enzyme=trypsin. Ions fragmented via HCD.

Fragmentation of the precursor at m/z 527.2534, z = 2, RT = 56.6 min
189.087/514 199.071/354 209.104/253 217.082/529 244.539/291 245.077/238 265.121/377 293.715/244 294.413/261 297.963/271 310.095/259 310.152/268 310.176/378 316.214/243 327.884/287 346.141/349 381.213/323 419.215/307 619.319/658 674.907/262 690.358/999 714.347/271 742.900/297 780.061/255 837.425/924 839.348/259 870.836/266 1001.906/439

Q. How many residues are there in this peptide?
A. Residue count: 9.

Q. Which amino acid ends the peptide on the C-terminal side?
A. Residue: lysine (K).

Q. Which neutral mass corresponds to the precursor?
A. 1052.492 Da; that is (m/z − 1.00728) times 2.

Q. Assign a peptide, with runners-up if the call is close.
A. DTFATHAYK 99%

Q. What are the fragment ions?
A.
310.176: y2
381.213: y3
619.319: y5
690.358: y6
837.425: y7
419.215: y7^2
217.082: b2
199.071: b2-H2O
346.141: b3-H2O
189.087: a2
209.104: int. HA
310.152: int. ATH

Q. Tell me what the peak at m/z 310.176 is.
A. At m/z 310.176: y2, corresponding to the last 2 residues (YK), charge 1+.

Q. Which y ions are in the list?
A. y2, y3, y5, y6 and y7.